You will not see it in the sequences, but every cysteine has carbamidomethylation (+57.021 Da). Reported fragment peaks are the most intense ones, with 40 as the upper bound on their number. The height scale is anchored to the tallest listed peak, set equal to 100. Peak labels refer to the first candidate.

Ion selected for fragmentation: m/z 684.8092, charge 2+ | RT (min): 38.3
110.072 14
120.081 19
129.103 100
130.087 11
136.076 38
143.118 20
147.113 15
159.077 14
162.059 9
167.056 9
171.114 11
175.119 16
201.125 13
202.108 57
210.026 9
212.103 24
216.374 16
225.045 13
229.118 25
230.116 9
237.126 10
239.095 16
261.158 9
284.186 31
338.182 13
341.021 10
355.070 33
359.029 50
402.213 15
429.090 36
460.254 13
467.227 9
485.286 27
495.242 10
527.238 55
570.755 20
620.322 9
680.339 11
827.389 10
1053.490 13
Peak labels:
y1 +R: 175.119
y2 +Y: 338.182
y3 +E: 467.227
y5 +NV: 680.339
y8 2+ +PEM(+15.99): 527.238
y9 2+ +S: 570.755
b2 +ID: 229.118
y8-CH4SO 2+: 495.242
a2: 201.125
immonium Y: 136.076
Interpretation: IDSPEM(+15.99)NVEYR (prob. 0.99)
Elemental formula: C57H89N15O22S
Error: +0.8 ppm
Intensity explained: 25%
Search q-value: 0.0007
Protein: magnesium chelatase (CHLH1, D7FW04)
Residues: 605-615
Order not fixed by the main ion series: I1-D2, P4-M6, N7-V8

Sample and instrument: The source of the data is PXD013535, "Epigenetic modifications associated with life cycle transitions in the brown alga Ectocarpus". Biological source: Ectocarpus siliculosus. Digestion enzyme: trypsin. Instrument: Q Exactive HF-X (fragmentation by HCD).